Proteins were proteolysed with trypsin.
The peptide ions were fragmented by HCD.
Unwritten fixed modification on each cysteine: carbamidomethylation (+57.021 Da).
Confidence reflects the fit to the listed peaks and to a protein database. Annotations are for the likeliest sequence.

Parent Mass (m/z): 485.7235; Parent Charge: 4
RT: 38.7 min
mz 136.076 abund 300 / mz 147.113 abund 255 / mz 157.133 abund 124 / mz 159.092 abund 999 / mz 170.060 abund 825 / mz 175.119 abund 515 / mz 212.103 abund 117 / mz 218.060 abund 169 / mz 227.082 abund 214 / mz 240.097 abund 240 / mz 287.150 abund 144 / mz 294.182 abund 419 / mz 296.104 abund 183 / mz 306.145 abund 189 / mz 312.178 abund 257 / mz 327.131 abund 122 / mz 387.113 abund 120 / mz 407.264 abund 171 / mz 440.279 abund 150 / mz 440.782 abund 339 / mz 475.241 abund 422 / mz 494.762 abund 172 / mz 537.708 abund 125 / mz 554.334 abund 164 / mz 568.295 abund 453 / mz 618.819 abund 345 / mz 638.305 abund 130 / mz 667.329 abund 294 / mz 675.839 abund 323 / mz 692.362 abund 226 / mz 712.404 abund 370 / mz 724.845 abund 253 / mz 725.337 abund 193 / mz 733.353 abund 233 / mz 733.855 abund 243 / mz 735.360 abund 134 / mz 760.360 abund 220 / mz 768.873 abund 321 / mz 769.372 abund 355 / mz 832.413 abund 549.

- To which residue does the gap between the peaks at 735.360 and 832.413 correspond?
  Gap of 97.053 observed, consistent with residue mass 97.053 for proline (P).

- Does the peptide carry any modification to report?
  None to report.

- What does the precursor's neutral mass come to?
  1938.865 Da. Working: subtract the proton mass 1.00728 from the m/z, then multiply by 4.

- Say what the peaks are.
  immonium Y at 136.076; immonium W at 159.092; y1 at 175.119; GC internal at 218.060; y2 at 312.178; y3 at 475.241; y7^2 at 494.762; y8^2 at 568.295; y9^2 at 618.819; y4 at 638.305; y10-17^2 at 667.329; y10^2 at 675.839; y11-17^2 at 724.845; y11^2 at 733.353; y11^2+i at 733.855; y5 at 735.360; y12-17^2 at 760.360; y12^2 at 768.873; y12^2+i at 769.372; y6 at 832.413

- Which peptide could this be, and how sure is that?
  WGCADNTFRPPYYHR, 0.99

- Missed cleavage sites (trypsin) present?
  None were missed.